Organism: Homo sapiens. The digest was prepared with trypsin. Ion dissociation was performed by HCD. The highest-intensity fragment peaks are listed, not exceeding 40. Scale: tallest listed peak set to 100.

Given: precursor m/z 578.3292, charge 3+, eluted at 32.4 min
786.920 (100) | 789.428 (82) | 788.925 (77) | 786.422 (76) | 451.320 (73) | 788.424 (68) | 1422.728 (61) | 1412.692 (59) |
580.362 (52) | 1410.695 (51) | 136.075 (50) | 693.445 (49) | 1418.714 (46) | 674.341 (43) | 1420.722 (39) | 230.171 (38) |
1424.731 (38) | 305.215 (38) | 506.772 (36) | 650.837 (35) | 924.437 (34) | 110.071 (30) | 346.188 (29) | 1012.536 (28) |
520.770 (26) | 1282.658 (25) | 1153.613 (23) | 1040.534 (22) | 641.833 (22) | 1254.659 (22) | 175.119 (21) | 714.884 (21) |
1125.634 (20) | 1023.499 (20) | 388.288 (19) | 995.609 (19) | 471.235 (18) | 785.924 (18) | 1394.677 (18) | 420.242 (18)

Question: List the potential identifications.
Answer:
1. (tmtpro)-DRDYSVLEK(tmtpro): 99%

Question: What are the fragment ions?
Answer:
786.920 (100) [none] | 789.428 (82) [none] | 788.925 (77) [none] | 786.422 (76) [none] | 451.320 (73) [y1] | 788.424 (68) [none] | 1422.728 (61) [none] | 1412.692 (59) [none] |
580.362 (52) [y2] | 1410.695 (51) [none] | 136.075 (50) [Y immonium] | 693.445 (49) [y3] | 1418.714 (46) [none] | 674.341 (43) [b3-NH3] | 1420.722 (39) [none] | 230.171 (38) [none] |
1424.731 (38) [none] | 305.215 (38) [whole tag] | 506.772 (36) [none] | 650.837 (35) [none] | 924.437 (34) [b5-NH3] | 110.071 (30) [none] | 346.188 (29) [b3++] | 1012.536 (28) [a6] |
520.770 (26) [b6++] | 1282.658 (25) [b8] | 1153.613 (23) [b7] | 1040.534 (22) [b6] | 641.833 (22) [b8++] | 1254.659 (22) [a8] | 175.119 (21) [none] | 714.884 (21) [none] |
1125.634 (20) [none] | 1023.499 (20) [b6-NH3] | 388.288 (19) [none] | 995.609 (19) [none] | 471.235 (18) [b5++] | 785.924 (18) [none] | 1394.677 (18) [none] | 420.242 (18) [b1]